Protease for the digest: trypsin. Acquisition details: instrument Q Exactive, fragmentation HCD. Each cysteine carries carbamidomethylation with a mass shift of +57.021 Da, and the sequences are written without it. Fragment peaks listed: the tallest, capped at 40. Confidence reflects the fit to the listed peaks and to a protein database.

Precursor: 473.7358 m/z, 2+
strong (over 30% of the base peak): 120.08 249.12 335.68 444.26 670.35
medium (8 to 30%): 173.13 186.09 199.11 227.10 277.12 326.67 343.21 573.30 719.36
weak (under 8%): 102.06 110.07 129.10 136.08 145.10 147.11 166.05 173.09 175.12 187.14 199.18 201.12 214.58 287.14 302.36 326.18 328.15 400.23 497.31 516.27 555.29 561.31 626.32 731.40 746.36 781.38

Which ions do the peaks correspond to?
670.35: y6
335.68: y6 2+
249.12: a2
120.08: Imm-F
444.26: y4
573.30: y5
277.12: b2
227.10: internal-EP
343.21: y3
326.67: y6-H2O 2+
199.11: internal-TP
175.12: y1
102.06: Imm-E
328.15: internal-PET
555.29: y5-H2O
326.18: y3-NH3
781.38: y7-H2O

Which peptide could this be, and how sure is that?
1) FEPETPAR | 99%

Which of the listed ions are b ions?
b2.

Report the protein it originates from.
LysM peptidoglycan-binding domain-containing protein (O6C86_02240, A0AAP3MBD5), residues 237 to 244 (not unique: other genes encoding it, 4).

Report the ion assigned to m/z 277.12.
m/z 277.12 is b2: the first 2 residues (FE), charge 1+.

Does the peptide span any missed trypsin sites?
None present.